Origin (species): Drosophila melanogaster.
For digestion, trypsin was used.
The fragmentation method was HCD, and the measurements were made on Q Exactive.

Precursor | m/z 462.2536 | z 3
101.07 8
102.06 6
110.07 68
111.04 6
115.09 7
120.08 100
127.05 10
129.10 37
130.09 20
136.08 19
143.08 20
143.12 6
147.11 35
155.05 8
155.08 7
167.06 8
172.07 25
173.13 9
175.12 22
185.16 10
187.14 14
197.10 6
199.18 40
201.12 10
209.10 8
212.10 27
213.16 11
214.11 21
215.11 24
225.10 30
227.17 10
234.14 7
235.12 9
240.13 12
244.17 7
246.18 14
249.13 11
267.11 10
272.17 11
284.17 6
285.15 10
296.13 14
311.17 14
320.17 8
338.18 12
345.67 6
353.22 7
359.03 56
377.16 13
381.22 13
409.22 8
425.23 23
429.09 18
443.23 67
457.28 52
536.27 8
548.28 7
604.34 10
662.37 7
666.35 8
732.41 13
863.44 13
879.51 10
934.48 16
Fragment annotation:
147.11,y1
246.18,y2
457.28,y4
604.34,y5
732.41,y7
863.44,y8
934.48,y9
536.27,y10++
227.17,b2
129.10,y1-H2O
130.09,y1-NH3
199.18,a2
296.13,int SHA
311.17,int PNV
320.17,int LSH-H2O
338.18,int LSH
409.22,int LSHA
110.07,Imm-H
120.08,Imm-F
Top candidate: ILSHAMGAFPNVK
Chance of being right: 0.99
Mods: none; Molecular formula: C63H101N17O16S; Calculated monoisotopic mass: 1383.7333 Da; Share of listed intensity explained: 43%; Bonds covered: 9 of 12; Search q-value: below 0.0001; Protein's organism: Drosophila melanogaster; Observed mass: 1383.739 Da; Order taken from the database: G7-A8, P10-N11